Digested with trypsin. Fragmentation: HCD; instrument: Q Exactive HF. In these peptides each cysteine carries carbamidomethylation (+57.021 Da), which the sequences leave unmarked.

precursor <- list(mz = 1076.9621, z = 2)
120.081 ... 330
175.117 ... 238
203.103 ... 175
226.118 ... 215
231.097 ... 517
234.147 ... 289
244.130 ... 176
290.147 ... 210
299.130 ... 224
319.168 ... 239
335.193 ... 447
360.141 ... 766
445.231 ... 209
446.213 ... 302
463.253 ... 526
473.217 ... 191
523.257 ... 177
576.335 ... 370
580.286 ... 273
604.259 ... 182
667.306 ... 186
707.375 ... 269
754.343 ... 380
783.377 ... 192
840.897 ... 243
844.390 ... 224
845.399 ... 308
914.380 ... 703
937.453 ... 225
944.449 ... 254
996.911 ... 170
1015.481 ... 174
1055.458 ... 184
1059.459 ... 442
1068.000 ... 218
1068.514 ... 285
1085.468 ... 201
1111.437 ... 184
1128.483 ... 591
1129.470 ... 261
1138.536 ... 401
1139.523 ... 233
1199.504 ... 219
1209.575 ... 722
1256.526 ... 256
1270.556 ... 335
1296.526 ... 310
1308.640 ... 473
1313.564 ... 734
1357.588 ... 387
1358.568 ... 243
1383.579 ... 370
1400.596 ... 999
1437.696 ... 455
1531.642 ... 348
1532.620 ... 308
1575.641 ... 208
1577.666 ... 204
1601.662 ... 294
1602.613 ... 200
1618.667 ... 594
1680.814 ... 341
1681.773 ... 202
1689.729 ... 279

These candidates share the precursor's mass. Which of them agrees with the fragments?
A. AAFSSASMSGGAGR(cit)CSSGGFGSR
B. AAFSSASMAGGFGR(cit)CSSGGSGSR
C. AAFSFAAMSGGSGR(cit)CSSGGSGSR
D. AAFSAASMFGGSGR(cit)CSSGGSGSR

Candidate A.

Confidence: 90%
Matched peaks:
ion	m/z
y15	1400.60
y14	1313.56
y9	914.38
y17	1618.67
y11	1128.48
y8	754.34
y15-NH3	1383.58
y16	1531.64
Imm-F	120.08
y14-NH3	1296.53
y17-NH3	1601.66
y18	1689.73
y6	580.29
y13	1256.53
y3	319.17
y1	175.12
y12	1199.50
b3	290.15
y7	667.31
y11-NH3	1111.44
y5	523.26
y21-H2O++	996.91